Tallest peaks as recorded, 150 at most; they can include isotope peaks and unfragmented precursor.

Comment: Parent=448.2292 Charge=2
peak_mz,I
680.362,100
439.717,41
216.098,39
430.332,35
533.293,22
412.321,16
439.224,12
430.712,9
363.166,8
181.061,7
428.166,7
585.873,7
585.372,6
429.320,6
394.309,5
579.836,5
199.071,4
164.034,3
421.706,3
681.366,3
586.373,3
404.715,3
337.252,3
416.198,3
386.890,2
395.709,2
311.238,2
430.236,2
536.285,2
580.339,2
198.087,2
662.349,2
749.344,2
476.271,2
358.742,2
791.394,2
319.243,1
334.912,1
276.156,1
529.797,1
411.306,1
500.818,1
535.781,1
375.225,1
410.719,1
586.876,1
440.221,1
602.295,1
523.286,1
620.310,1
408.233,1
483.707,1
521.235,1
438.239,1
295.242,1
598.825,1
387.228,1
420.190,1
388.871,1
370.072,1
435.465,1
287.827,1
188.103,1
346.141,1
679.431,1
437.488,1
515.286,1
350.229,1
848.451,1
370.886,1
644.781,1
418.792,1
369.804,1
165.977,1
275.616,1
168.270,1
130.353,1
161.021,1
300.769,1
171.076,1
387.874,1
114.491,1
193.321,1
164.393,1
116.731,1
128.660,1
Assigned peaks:
a2: 188.103
b2-H2O: 198.087
b2-NH3: 199.071
b2: 216.098
y2: 276.156
b3-NH3: 346.141
b3: 363.166
y3: 375.225
y7-H2O++: 395.709
y7++: 404.715
b4: 420.190
p-H2O++: 439.224
p-NH3++: 439.717
p-NH3++ 13C: 440.221
y4: 476.271
y5-H2O: 515.286
b5: 521.235
y5: 533.293
b6-H2O: 602.295
b6: 620.310
y6-H2O: 662.349
y6: 680.362
y6 13C: 681.366
b7: 749.344
y7-NH3: 791.394
Matches:
* SQFGTVEK 99%
Theoretical neutral mass: 894.4447 Da; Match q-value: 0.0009; Protein: Heterogeneous nuclear ribonucleoprotein A0 (HNRNPA0, Q13151); Protein positions: 119-126

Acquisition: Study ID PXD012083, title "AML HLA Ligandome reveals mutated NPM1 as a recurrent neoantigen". The sample derives from Homo sapiens. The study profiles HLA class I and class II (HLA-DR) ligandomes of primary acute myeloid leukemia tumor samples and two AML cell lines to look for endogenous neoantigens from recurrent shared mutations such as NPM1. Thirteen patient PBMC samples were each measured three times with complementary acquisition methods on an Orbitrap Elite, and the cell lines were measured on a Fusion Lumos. Experimental condition: material: peripheral blood mononuclear cells; clinical group: acute myeloid leukemia; extract: HLA-bound peptides (immunoprecipitation). The spectra come from peptides that were not subjected to protease digestion. The fragmentation method was CID.